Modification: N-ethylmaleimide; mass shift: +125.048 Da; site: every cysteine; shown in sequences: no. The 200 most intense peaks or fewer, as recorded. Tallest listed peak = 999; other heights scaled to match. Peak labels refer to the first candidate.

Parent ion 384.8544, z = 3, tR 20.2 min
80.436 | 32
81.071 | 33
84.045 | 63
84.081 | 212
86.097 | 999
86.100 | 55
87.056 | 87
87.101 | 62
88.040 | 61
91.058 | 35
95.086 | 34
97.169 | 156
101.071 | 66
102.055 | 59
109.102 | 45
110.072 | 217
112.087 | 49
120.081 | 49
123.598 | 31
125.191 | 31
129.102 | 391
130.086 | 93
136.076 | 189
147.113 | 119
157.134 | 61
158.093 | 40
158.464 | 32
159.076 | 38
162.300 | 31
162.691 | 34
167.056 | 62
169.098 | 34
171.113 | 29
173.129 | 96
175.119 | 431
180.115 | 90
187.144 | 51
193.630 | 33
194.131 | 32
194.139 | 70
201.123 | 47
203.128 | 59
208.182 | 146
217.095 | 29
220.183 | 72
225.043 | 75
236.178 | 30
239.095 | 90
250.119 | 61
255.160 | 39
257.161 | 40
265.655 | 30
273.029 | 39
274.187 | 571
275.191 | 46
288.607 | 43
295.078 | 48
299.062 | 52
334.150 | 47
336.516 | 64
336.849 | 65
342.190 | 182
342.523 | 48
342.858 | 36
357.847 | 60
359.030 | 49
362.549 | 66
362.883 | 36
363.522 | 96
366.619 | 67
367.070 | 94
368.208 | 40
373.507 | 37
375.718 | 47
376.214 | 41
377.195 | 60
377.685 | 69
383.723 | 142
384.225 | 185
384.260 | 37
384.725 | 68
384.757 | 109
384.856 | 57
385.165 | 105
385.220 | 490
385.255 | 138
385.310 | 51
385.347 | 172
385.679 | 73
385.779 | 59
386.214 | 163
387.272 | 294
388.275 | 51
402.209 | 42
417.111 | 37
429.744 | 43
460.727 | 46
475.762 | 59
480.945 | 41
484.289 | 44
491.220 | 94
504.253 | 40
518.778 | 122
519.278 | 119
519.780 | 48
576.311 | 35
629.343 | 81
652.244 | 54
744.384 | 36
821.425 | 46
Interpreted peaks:
ion	m/z
y1	175.119
y2	274.187
y3	387.272
y3++	194.139
y7++	429.744
b2	295.078
b5	652.244
y1-NH3	158.093
y2-NH3	257.161
y4-NH3	484.289
parent-CH4SO+++	363.522
parent+++	384.856
imm(K-NH3)	84.081
imm(L/I)	86.097
imm(N)	87.056
imm(D)	88.040
imm(R-NH3)	112.087
imm(L/I) isotope	87.101
y2 isotope	275.191
y3 isotope	388.275
Putative IDs:
- M[+15.9949]M[+15.9949]KDNNLVR 95%
Modified residues: oxidation on M1 and oxidation on M2
Molecular formula: C45H81N15O16S2
Calculated monoisotopic mass: 1151.5427 Da
Error: -1.2 ppm
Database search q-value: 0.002
From protein: Calcium-transporting ATPase (PMCA, Q59DP9)
Species: Drosophila melanogaster

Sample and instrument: The origin of the sample is Drosophila melanogaster. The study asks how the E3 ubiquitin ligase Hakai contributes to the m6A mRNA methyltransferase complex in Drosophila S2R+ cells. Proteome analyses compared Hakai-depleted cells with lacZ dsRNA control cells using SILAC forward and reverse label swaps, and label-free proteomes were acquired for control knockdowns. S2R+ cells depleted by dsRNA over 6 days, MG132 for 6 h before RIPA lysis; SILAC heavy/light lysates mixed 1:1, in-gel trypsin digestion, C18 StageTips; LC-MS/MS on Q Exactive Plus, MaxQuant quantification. Conditions of this sample: strain: S2R+; material: cells; genotype: control knockdown (lacZ dsRNA). Protease: trypsin. The instrument in this experiment was Q Exactive Plus; ions were fragmented by HCD.